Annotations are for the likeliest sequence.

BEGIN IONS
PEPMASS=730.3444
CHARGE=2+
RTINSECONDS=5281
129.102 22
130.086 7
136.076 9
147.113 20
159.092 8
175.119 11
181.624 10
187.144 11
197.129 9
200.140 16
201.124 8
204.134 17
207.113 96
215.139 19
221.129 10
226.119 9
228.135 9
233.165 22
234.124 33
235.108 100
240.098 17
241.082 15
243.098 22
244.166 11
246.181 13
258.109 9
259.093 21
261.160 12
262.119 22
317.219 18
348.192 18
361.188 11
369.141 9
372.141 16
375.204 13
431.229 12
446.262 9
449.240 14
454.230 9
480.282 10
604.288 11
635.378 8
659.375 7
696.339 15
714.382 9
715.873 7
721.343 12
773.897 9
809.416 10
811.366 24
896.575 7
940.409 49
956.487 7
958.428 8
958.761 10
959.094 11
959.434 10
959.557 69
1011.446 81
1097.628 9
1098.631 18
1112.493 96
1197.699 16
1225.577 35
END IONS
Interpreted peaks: {"129.10": "y1-H2O", "130.09": "y1-NH3", "147.11": "y1", "187.14": "int. LT-CO", "197.13": "int. LT-H2O", "204.13": "y2", "207.11": "a2", "215.14": "int. LT", "233.17": "int. FL-CO", "235.11": "b2", "261.16": "int. FL", "317.22": "y3", "348.19": "b3", "431.23": "b4-H2O", "446.26": "y4", "449.24": "b4", "604.29": "y11-H2O(2+)", "696.34": "y6", "721.34": "prec-H2O(2+)", "811.37": "y7", "940.41": "y8", "1011.45": "y9", "1112.49": "y10", "1225.58": "y11"}
Best candidate: SFLTAEDCFELGK
Probability: 0.99
Chemical formula: C65H98N14O22S; Share of listed intensity explained: 58%; Neutral mass: 1458.674 Da; Residues whose order the peaks leave open: S1-F2, C8-F9

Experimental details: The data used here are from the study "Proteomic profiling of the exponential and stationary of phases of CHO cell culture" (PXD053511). Organism of origin: Cricetulus griseus. Experimental condition: strain: CHO-K1GS (non-antibody producing); material: cell pellet; medium: CD FortiCHO with 4 mM L-glutamine; treatment: cycloheximide before harvest; dose: 100 µg/ml for 5 min; time: 96 h (exponential phase). Proteins were proteolysed with trypsin. The mass spectrometer used was Orbitrap Eclipse, with HCD as the fragmentation method.